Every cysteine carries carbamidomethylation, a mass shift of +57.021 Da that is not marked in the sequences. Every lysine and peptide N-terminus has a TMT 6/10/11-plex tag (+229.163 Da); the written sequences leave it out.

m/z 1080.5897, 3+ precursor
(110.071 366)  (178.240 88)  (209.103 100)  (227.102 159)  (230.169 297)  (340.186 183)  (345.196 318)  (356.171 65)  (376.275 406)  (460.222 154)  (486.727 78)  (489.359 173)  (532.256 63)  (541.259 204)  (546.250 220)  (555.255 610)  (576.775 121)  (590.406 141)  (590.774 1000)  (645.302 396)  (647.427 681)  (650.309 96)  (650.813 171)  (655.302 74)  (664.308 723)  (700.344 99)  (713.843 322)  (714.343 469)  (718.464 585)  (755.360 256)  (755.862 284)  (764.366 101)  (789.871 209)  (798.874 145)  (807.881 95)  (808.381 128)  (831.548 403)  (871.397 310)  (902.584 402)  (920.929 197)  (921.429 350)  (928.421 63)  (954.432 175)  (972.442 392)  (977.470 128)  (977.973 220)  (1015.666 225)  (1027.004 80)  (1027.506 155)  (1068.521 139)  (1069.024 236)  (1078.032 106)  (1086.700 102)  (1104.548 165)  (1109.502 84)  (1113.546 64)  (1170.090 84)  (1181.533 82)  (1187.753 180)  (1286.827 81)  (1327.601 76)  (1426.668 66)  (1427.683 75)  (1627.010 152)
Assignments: 376.275: y1, 489.359: y2, 590.406: y3, 647.427: y4, 718.464: y5, 831.548: y6, 902.584: y7, 1015.666: y8, 1086.700: y9, 1187.753: y10, 1286.827: y11, 345.196: b1, 460.222: b2, 645.302: b4, 871.397: b6, 972.442: b7, 1109.502: b8, 555.255: b8++, 590.774: b9++, 1327.601: b10, 664.308: b10++, 1426.668: b11, 713.843: b11++, 764.366: b12++, 807.881: b13++, 920.929: b15++, 977.470: b16++, 1027.004: b17++, 954.432: b7-H2O, 546.250: b8-H2O++, 655.302: b10-H2O++, 755.360: b12-H2O++, 798.874: b13-H2O++, 1068.521: b18-H2O++, 1069.024: b18-NH3++, 209.103: int HA, 227.102: int PE, 340.186: int PEI, 356.171: int HAF, 110.071: imm(H), 230.169: intact tag, 714.343: b11++ iso1, 755.862: b12-H2O++ iso1, 808.381: b13++ iso1, 921.429: b15++ iso1, 977.973: b16++ iso1, 1027.506: b17++ iso1, 1427.683: b11 iso1
Proposed peptides: {"N(deam)DANPETHAFVTSPEIVTALAIAGTLK": "99%"}
PTMs: deamidation on N1; Share of listed intensity explained: 87%; Bond coverage: 23 of 26; Protein: Aconitate hydratase, mitochondrial (ACO2, A0ABI8ADN6); Position in protein: 487-513

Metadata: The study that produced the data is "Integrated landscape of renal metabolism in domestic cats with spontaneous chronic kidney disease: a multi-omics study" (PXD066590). The sample derives from Felis catus. Sample conditions: material: kidney cortex. Proteolysis was carried out with trypsin. Acquisition was done on Orbitrap Fusion Lumos.